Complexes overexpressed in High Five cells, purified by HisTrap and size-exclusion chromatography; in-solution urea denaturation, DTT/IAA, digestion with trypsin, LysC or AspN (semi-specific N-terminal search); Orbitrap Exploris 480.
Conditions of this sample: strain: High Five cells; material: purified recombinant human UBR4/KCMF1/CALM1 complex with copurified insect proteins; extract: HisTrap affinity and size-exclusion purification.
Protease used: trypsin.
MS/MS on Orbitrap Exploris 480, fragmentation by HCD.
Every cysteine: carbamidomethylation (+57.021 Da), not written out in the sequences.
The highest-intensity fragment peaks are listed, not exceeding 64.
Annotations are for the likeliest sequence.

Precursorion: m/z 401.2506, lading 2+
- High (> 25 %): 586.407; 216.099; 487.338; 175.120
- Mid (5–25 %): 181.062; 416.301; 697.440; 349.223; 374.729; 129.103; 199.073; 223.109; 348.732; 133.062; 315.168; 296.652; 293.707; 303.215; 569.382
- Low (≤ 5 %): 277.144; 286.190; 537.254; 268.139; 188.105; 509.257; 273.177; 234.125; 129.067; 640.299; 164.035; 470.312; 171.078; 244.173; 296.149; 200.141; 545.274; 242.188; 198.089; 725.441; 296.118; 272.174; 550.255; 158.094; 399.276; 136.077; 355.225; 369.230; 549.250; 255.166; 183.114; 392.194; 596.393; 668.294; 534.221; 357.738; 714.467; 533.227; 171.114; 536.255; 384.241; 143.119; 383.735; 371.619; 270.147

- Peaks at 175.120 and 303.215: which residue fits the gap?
  Measured gap 128.095 versus residue mass 128.095: a match to lysine (K).

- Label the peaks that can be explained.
  - 175.12: y1
- 303.22: y2
- 416.30: y3
- 487.34: y4
- 244.17: y4^2
- 586.41: y5
- 293.71: y5^2
- 714.47: y6
- 357.74: y6^2
- 216.10: b2
- 315.17: b3
- 158.09: y1-17
- 286.19: y2-17
- 399.28: y3-17
- 470.31: y4-17
- 569.38: y5-17
- 697.44: y6-17
- 349.22: y6-17^2
- 198.09: b2-18
- 199.07: b2-17
- 188.11: a2
- 143.12: internal VA-28
- 171.11: internal VA
- 242.19: internal LK

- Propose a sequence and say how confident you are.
  SQVALKR 99%

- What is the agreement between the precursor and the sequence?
  The calculated m/z is 401.2507, so the error is -0.2 ppm.

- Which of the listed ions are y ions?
  y1, y2, y3, y4, y5 and y6.

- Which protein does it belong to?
  60S ribosomal protein L44 (LOC113497181, A0A7E5VVU2), residues 79 to 85.